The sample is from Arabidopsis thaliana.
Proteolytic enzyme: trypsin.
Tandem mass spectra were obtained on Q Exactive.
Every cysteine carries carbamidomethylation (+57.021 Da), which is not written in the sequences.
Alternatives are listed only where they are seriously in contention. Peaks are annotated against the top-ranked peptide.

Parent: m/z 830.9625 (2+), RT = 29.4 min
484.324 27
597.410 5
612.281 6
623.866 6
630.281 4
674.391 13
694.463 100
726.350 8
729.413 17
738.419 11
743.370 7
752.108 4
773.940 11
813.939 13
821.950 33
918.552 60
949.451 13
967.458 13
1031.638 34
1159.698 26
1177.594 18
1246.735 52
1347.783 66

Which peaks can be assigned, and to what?
484.324	y4
597.410	y5
694.463	y6
918.552	y8
1031.638	y9
1159.698	y10
1246.735	y11
623.866	y11^2
1347.783	y12
674.391	y12^2
738.419	y13^2
773.940	y14^2
630.281	b6
743.370	b7
967.458	b9
1177.594	b11
729.413	y13-H2O^2
612.281	b6-H2O
726.350	b7-NH3
949.451	b9-H2O
821.950	parent-H2O^2

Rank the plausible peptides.
NAQTSQLSHPLPVLR
Conf.: 0.99

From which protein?
Plastoglobule-localized metallopeptidase 48, chloroplastic (PGM48, Q9LSC4), residues 301 to 315; it is shared, with other genes numbering 1.

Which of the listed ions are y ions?
y4, y5, y6, y8, y9, y10, y11, y12, y13 and y14.

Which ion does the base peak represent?
mz=694.463; ion=y6; description=the last 6 residues (PLPVLR), charge 1+

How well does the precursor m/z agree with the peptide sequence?
From the calculated m/z, 830.9601, an error of +2.9 ppm follows.